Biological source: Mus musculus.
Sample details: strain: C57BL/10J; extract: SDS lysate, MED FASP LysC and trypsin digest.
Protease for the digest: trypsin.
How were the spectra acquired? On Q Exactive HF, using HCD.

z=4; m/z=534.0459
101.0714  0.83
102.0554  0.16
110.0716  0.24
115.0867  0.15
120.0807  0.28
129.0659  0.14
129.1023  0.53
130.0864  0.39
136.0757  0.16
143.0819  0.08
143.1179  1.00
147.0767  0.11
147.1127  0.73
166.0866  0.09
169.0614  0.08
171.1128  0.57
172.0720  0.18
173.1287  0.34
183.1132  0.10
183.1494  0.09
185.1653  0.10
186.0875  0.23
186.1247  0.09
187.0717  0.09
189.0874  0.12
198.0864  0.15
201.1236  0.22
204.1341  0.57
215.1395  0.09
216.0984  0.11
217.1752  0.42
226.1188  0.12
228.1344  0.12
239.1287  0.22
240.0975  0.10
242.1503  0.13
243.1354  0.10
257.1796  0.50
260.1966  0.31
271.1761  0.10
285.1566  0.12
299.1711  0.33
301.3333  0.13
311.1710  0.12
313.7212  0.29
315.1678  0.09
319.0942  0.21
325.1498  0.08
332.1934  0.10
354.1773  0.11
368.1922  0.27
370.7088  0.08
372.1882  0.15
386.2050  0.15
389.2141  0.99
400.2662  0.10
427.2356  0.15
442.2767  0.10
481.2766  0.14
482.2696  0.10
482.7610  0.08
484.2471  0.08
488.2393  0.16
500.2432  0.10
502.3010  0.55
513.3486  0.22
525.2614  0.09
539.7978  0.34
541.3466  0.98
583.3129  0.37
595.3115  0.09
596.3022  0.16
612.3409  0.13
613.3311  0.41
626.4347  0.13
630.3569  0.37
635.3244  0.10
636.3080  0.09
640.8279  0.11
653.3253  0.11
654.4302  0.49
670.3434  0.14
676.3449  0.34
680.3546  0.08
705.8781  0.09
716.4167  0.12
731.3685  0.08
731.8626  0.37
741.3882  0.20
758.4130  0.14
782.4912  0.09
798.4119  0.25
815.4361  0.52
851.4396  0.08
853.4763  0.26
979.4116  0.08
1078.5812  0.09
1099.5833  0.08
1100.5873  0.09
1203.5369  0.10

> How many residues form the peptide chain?
19 residues in total.

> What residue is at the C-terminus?
K, lysine.

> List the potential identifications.
LARTVLQADSPQHDVEILK, 0.99

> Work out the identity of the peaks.
immonium Q at 101.0714 | immonium E at 102.0554 | immonium H at 110.0716 | y1-H2O at 129.1023 | y1-NH3 at 130.0864 | y1 at 147.1127 | y2 at 260.1966 | b5(2+) at 271.1761 | y10(3+) at 389.2141 | b4 at 442.2767 | y8-H2O(2+) at 482.2696 | y8-NH3(2+) at 482.7610 | a5 at 513.3486 | y9(2+) at 539.7978 | b5 at 541.3466 | y10(2+) at 583.3129 | a6 at 626.4347 | y11(2+) at 640.8279 | b6 at 654.4302 | y12(2+) at 676.3449 | y6 at 716.4167 | y13-H2O(2+) at 731.3685 | y13-NH3(2+) at 731.8626 | b7 at 782.4912 | y7 at 853.4763 | y9 at 1078.5812

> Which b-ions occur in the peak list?
b4, b5, b6 and b7.

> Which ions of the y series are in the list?
y1, y2, y6, y7, y9, y10, y11 and y12.